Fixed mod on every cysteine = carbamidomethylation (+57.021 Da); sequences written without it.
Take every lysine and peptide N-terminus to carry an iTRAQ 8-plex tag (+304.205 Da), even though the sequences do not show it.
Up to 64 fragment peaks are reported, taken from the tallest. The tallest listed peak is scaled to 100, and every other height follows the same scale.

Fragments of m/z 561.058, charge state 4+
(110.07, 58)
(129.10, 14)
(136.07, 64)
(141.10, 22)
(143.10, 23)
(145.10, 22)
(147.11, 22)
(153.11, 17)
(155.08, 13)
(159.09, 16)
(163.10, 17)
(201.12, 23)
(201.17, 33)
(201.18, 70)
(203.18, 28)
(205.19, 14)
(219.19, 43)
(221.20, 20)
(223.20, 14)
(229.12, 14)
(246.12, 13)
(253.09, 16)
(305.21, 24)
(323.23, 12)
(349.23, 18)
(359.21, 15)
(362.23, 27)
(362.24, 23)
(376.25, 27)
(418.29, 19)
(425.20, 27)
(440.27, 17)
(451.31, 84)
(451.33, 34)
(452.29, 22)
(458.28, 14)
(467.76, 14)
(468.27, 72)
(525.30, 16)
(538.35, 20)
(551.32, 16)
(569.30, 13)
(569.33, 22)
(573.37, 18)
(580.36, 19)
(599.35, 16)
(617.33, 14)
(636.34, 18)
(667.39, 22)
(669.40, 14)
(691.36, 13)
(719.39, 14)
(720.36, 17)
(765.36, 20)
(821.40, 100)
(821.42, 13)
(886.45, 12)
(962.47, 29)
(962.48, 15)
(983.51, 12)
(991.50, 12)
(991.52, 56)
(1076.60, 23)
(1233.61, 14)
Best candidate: YTHDLGLELDLSEK 99%
PTMs: only the fixed ones | Share of listed intensity explained: 35% | Bond coverage: 9 of 13 | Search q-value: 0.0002 | Source protein: Glutaredoxin-dependent peroxiredoxin (Ahy_B05g074802, Q06H32) | Residues: 108-121 | Residues whose order the peaks leave open: H3-D4, L7-E8, L9-L11
Matched peaks: 110.07 is imm(H) | 136.07 is imm(Y) | 440.27 is a(1) | 451.31 is y(1) | 467.76 is b(5)++ | 468.27 is b(1) | 551.32 is b(2)-H2O | 569.33 is b(2) | 580.36 is y(2) | 617.33 is b(8)++ | 667.39 is y(3) | 821.40 is b(4) | 991.52 is b(6)

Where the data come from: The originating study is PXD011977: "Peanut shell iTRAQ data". The biological material was derived from Arachis hypogaea. Sample details: run type: fraction series; material: shell; extract: high-pH reversed-phase peptide fraction; itraq channels: mixed treatment conditions. Proteolysis was carried out with trypsin. Note that the instrument was TripleTOF 5600.